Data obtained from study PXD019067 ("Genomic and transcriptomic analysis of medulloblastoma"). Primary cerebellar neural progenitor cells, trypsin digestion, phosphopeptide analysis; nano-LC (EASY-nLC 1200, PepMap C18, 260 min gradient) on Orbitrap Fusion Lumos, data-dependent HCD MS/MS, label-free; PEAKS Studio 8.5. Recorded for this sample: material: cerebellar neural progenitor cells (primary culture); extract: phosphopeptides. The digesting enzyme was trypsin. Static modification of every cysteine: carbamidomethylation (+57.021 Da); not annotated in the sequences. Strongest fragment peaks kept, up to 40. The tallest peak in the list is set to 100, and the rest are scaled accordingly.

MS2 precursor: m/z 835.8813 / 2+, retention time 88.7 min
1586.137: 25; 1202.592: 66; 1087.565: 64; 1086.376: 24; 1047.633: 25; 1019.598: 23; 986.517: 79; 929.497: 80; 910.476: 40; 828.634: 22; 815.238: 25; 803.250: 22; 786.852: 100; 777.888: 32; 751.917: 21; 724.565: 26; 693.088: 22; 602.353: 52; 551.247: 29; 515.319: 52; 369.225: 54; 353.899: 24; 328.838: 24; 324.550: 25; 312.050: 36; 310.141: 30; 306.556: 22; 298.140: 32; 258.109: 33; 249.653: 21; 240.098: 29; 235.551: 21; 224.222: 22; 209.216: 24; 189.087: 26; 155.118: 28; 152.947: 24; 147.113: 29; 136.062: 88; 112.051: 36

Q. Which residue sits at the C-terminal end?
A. K = lysine.

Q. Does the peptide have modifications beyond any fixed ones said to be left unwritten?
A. Reportable modification: yes; phosphorylation on S3.

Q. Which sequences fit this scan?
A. STS[+79.9663]IDTGPTESPASLK
P(correct): 85%
Competing matches: S[+79.9663]TSIDTGPTESPASLK - 10%
The fragments leave the site open.

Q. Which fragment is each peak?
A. 147.113 (y1); 189.087 (b2); 258.109 (b3-H3PO4); 515.319 (y5); 602.353 (y6); 929.497 (y9); 986.517 (y10); 1087.565 (y11); 1202.592 (y12)

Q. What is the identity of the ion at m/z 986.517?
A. The peak at m/z 986.517 belongs to y10, i.e. the last 10 residues (GPTESPASLK), charge 1+.